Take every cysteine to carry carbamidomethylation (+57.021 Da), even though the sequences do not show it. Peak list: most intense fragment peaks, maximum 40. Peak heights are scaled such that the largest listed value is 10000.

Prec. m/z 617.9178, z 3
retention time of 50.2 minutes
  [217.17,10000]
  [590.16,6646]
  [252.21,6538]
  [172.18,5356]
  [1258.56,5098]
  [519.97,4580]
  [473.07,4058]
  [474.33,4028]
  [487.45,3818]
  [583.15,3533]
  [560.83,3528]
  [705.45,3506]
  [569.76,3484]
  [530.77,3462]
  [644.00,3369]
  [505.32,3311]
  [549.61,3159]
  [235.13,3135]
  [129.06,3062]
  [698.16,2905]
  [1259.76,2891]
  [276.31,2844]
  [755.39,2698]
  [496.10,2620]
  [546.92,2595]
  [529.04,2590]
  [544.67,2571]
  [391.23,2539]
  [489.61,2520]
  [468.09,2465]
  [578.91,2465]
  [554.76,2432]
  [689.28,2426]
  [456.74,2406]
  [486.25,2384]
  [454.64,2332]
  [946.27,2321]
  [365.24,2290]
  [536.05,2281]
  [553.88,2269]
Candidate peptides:
  MLNHPS[+79.9663]QGSDDAQDEK (low, 60%)
  MLNHPSQGS[+79.9663]DDAQDEK (low, 40%)
The doubt is over which residue is modified.
Protein match: Peptide transporter PTR2 (PTR2, P32901); Organism: Saccharomyces cerevisiae
Peaks accounted for for the leading candidate:
  [217.17,10000] = a2
  [590.16,6646] = y5
  [252.21,6538] = unknown
  [172.18,5356] = unknown
  [1258.56,5098] = unknown
  [519.97,4580] = unknown
  [473.07,4058] = b8++
  [474.33,4028] = unknown
  [487.45,3818] = unknown
  [583.15,3533] = b11-H3PO4++
  [560.83,3528] = unknown
  [705.45,3506] = y6
  [569.76,3484] = unknown
  [530.77,3462] = unknown
  [644.00,3369] = unknown
  [505.32,3311] = unknown
  [549.61,3159] = unknown
  [235.13,3135] = unknown
  [129.06,3062] = unknown
  [698.16,2905] = unknown
  [1259.76,2891] = unknown
  [276.31,2844] = y2
  [755.39,2698] = y14-H3PO4++
  [496.10,2620] = unknown
  [546.92,2595] = y10++
  [529.04,2590] = unknown
  [544.67,2571] = unknown
  [391.23,2539] = y3
  [489.61,2520] = unknown
  [468.09,2465] = b9-H3PO4++
  [578.91,2465] = unknown
  [554.76,2432] = unknown
  [689.28,2426] = unknown
  [456.74,2406] = unknown
  [486.25,2384] = unknown
  [454.64,2332] = y8++
  [946.27,2321] = unknown
  [365.24,2290] = unknown
  [536.05,2281] = unknown
  [553.88,2269] = unknown

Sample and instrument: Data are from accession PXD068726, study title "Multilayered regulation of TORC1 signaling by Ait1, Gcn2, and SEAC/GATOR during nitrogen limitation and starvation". Species sampled: Saccharomyces cerevisiae. Enzyme used for proteolysis: trypsin. Run on Orbitrap Fusion Lumos. MS2 resolution: low (0.5 m/z tolerance).